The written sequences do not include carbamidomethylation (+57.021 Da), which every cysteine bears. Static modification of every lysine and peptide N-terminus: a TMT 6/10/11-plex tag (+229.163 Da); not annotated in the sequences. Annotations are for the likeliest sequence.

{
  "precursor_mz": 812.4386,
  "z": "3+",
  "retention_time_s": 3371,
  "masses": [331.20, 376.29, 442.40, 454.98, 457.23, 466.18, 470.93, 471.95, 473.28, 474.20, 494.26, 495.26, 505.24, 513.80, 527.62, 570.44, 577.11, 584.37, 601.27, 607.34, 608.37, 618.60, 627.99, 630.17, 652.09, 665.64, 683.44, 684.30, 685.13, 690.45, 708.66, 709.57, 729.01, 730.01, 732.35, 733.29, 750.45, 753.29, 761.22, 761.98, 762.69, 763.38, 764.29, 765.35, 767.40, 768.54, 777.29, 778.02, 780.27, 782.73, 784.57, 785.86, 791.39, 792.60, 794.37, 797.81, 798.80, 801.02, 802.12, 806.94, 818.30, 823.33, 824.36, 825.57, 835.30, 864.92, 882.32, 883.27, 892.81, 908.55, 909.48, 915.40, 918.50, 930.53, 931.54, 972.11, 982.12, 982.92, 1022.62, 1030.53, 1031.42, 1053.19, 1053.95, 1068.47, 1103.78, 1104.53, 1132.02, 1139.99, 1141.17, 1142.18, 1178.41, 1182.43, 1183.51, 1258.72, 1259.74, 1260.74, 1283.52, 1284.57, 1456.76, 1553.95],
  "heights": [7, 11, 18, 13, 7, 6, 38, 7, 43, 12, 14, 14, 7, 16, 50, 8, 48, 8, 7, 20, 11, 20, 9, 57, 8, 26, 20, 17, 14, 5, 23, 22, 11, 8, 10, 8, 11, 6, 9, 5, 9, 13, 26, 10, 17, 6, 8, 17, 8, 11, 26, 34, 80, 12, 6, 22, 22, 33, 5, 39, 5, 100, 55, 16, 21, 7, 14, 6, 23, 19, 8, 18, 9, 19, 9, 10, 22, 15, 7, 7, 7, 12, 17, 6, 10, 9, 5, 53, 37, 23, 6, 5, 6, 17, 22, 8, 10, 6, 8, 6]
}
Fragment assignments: no ion series assigned
Top hit: no confident match
Neutral mass: 2434.294 Da

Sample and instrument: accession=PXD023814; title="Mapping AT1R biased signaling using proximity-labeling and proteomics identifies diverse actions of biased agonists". This one is from Homo sapiens. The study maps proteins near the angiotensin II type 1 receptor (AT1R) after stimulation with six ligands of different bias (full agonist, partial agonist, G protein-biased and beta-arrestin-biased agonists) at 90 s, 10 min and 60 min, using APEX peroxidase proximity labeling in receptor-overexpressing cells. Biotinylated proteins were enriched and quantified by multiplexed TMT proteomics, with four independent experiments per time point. Conditions of this sample: material: cells (streptavidin-enriched proximity-labeled proteins); genotype: doxycycline-inducible AT1R-APEX overexpression; extract: biotin-streptavidin enrichment; method: TMT multiplexed labeling, Orbitrap. Proteolytic enzyme: trypsin. Frag. method: CID. Fragments were measured at unit resolution, so match them within 0.5 m/z.